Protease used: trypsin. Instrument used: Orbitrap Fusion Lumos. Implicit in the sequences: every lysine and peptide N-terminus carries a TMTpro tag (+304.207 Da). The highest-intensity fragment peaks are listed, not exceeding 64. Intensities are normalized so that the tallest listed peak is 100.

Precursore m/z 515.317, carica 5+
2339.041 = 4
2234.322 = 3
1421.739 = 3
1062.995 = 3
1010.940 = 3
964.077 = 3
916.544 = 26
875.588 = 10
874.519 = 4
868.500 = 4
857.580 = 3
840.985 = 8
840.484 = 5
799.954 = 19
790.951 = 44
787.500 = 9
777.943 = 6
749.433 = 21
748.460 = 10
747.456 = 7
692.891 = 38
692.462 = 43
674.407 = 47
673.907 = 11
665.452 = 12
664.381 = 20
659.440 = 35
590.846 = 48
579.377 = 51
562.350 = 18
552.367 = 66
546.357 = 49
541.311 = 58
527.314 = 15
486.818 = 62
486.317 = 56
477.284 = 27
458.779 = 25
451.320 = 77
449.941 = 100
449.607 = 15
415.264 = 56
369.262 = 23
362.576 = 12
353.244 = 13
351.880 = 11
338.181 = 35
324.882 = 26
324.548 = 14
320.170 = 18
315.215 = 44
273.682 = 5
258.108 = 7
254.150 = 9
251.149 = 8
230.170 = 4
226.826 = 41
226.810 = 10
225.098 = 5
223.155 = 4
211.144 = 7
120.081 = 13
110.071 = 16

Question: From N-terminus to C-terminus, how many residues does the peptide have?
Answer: Peptide length = 17 residues.

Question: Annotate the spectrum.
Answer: 451.320 y1, 552.367 y2, 665.452 y3, 875.588 y5, 477.284 b5++, 541.311 b6++, 590.846 b7++, 664.381 b8++, 692.891 b9++, 749.433 b10++, 799.954 b11++, 674.407 b15+++, 857.580 y5-H2O, 790.951 b11-H2O++, 840.484 b12-H2O++, 840.985 b12-NH3++, 110.071 immonium H, 120.081 immonium F

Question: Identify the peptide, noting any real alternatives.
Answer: RLHQNQVFGLTVPLITK
Probability correct: 99%